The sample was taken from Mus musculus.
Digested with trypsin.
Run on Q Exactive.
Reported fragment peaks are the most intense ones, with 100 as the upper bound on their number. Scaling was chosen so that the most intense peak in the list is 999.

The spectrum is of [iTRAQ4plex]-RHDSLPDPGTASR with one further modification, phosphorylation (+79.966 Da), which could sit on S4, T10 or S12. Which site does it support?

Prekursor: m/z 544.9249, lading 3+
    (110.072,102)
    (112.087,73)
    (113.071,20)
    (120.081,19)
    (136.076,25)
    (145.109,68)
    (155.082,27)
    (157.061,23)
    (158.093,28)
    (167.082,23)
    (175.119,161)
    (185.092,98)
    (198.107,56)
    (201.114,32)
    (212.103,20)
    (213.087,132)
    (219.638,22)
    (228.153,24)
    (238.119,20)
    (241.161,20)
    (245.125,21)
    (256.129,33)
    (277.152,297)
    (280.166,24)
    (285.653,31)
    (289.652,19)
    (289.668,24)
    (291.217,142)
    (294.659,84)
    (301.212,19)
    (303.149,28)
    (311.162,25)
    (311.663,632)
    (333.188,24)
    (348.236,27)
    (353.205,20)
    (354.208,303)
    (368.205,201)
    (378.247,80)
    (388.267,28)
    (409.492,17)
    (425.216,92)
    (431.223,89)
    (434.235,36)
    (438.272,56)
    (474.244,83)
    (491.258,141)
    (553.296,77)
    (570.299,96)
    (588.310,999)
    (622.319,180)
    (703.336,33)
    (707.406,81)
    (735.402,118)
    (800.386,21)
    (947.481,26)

Putting the modification on S4 matches y6++ at 294.659, y5 at 491.258 and y6 at 588.310; putting it on T10 does not. On the basis of y6++ at 294.659, y5 at 491.258 and y6 at 588.310, the site that fits is S4, not S12. Site: S4. Peptide: [iTRAQ4plex]-RHDS[Phospho]LPDPGTASR.

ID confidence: 99%
Annotated peaks: 110.072 = immonium H; 112.087 = immonium R-NH3; 145.109 = intact tag; 155.082 = PG internal; 158.093 = y1-NH3; 175.119 = y1; 185.092 = PD-CO internal; 213.087 = PD internal; 219.638 = b2++; 238.119 = PGT-H2O internal; 245.125 = y2-NH3; 256.129 = PGT internal; 277.152 = b3++; 285.653 = y6-H2O++; 294.659 = y6++; 301.212 = b1; 311.663 = b4-H3PO4++; 333.188 = y3; 368.205 = b5-H3PO4++; 434.235 = y4; 438.272 = b2; 474.244 = b7-H3PO4++; 491.258 = y5; 553.296 = b3; 570.299 = y6-H2O; 588.310 = y6; 622.319 = b4-H3PO4; 703.336 = y7; 735.402 = b5-H3PO4; 800.386 = y8; 947.481 = b7-H3PO4